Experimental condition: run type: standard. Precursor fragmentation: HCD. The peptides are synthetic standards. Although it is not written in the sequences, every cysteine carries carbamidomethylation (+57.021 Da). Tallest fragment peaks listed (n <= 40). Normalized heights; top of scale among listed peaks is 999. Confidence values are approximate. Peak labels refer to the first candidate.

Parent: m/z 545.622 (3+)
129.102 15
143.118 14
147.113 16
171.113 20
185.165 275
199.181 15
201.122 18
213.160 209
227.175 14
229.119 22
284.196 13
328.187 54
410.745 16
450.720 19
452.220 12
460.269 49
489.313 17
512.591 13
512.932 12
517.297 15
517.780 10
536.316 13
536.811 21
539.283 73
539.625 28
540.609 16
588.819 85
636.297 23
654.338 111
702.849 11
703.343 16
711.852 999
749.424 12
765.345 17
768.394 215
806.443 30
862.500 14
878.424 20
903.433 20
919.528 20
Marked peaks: 147.113 (y1 +K); 636.297 (y5); 765.345 (y6 +E); 878.424 (y7 +L); 539.283 (y9++ +AK); 588.819 (y10++ +V); 654.338 (y11++ +M); 711.852 (y12++ +D); 768.394 (y13++ +L); 213.160 (b2 +VL); 328.187 (b3 +D); 129.102 (y1-H2O); 702.849 (y12-H2O++); 703.343 (y12-NH3++); 185.165 (a2); 143.118 (internal VA-CO); 171.113 (internal VA); 201.122 (internal LD-CO); 229.119 (internal LD)
Matches:
  VLDMVAKLESECLK (prob. 0.99)
Elemental formula: C70H123N17O23S2
Theoretical neutral mass: 1633.8419 Da
Matched intensity: 85%
Cleavages seen: 9 of 13
Precursor neutral mass: 1633.844 Da
Residues whose order the peaks leave open: A6-K7, S10-L13